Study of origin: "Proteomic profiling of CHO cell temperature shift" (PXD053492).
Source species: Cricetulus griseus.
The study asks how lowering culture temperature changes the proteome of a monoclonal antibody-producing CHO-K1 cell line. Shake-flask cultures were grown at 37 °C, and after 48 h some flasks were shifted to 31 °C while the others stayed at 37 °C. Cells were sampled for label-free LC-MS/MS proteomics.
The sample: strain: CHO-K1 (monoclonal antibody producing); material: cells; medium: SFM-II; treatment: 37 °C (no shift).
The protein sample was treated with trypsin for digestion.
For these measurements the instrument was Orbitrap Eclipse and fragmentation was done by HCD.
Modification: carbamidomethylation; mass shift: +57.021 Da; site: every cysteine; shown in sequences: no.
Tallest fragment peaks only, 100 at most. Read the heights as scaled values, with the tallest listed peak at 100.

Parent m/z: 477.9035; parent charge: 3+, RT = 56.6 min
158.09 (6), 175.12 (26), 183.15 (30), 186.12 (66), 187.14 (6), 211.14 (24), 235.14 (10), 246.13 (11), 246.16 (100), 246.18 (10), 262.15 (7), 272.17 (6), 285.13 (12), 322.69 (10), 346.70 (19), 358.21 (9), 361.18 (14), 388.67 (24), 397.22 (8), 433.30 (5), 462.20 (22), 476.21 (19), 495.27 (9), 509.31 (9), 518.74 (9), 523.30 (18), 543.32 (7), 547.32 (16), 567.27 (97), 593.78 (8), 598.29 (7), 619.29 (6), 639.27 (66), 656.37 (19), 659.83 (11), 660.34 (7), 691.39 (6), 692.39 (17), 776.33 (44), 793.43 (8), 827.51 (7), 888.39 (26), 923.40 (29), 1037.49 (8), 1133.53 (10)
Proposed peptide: (ac)-AGKPLFHYDDAR
Certainty: 99%
Modified residues: acetylation on the N-terminus
Formula: C65H94N18O19
Mass error: -3.9 ppm
Intensity explained: 77%
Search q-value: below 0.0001
Measured neutral mass: 1430.689 Da
Residues the ladder does not order: G2-K3
Fragment matches: 158.09 -> y1-NH3; 175.12 -> y1; 183.15 -> internal-PL-CO; 186.12 -> internal-GK; 211.14 -> internal-PL; 246.16 -> y2; 285.13 -> internal-FH; 358.21 -> internal-PLF; 361.18 -> y3; 388.67 -> y6²⁺; 397.22 -> b7²⁺; 462.20 -> y7²⁺; 476.21 -> y4; 495.27 -> internal-PLFH; 509.31 -> b5; 518.74 -> y8²⁺; 567.27 -> y9²⁺; 593.78 -> b10²⁺; 639.27 -> y5; 656.37 -> b6; 659.83 -> y11²⁺; 776.33 -> y6; 793.43 -> b7; 923.40 -> y7; 1133.53 -> y9